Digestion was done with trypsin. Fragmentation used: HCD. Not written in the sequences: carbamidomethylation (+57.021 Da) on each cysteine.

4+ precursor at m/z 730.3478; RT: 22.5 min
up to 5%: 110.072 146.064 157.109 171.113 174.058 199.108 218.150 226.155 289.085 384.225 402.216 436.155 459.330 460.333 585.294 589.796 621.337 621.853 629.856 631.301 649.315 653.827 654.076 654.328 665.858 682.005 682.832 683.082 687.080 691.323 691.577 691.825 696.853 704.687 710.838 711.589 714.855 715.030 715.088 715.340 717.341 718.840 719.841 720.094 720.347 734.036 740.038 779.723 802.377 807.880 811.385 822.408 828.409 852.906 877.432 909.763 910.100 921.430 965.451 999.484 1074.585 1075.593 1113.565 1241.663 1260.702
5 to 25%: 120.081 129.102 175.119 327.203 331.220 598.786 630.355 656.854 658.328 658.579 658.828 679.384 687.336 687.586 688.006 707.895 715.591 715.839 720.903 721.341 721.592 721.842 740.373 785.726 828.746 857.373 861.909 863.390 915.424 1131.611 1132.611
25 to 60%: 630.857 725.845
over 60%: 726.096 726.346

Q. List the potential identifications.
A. [Acetyl]-MDFQHRPGGKTGSGGVASSSESNRDRR
Match probability: 99%

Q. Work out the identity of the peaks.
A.
mz,ion
110.072,H immonium
120.081,F immonium
146.064,a1
157.109,y1-H2O
174.058,b1
175.119,y1
289.085,b2
331.220,y2
402.216,y6^2
436.155,b3
598.786,b10^2
649.315,b11^2
658.328,y25^4
658.579,y25^4 13C
658.828,y25^4 13C2
687.080,y26^4
687.336,y26^4 13C
687.586,y26^4 13C2
688.006,y21^3
721.341,b13^2
725.845,prec-H2O^4
726.096,prec-NH3^4
726.346,prec-NH3^4 13C
740.038,y22^3
740.373,y22^3 13C
785.726,y23^3
802.377,y16-H2O^2
811.385,y16^2
828.409,y24^3
828.746,y24^3 13C
852.906,y17-H2O^2
857.373,b6
861.909,y17^2
863.390,b25^3
877.432,y25^3
915.424,b26^3